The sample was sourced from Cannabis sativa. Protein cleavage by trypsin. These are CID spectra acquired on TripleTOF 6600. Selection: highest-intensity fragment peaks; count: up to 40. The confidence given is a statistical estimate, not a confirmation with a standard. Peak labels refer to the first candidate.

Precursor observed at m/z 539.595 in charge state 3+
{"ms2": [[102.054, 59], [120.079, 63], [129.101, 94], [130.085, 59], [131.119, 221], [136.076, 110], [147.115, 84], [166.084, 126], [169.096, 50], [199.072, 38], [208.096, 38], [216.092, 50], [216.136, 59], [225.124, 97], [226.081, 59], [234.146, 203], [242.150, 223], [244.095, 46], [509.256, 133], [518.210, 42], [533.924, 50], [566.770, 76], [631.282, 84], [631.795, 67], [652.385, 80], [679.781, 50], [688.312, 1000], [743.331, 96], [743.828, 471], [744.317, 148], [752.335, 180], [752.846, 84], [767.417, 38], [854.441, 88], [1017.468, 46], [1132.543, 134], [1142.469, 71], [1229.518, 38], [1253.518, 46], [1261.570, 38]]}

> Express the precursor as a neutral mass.
A neutral mass of 1615.763 Da follows from (m/z − 1.00728) × 3.

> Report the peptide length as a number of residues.
Residue count: 13.

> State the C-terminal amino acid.
K (lysine).

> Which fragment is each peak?
y1+ (147.12), y2+ (234.15), y5+ (652.39), y6+ (767.42), y7+ (854.44), y8++ (509.26), y9+ (1132.54), y9++ (566.77), y10+ (1261.57), y10++ (631.28), y11++ (688.31), y12++ (752.34), b2+ (242.15), y1-NH3+ (130.09), y2-H2O+ (216.14), y12-H2O++ (743.33), y12-NH3++ (743.83), b2-NH3+ (225.12), precursor-NH3+++ (533.92), internal NE-H2O (226.08), internal NE (244.10), Y immonium (136.08)

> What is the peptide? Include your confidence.
* LQNEDYSDRYVSK [0.99]

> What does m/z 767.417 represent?
m/z 767.417 is y6+: the last 6 residues (DRYVSK), charge 1+.

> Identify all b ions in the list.
b2.

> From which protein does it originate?
rRNA N-glycosylase (F8388_020916, A0A7J6FMV0), residues 222 to 234; it is shared, with other genes numbering 2.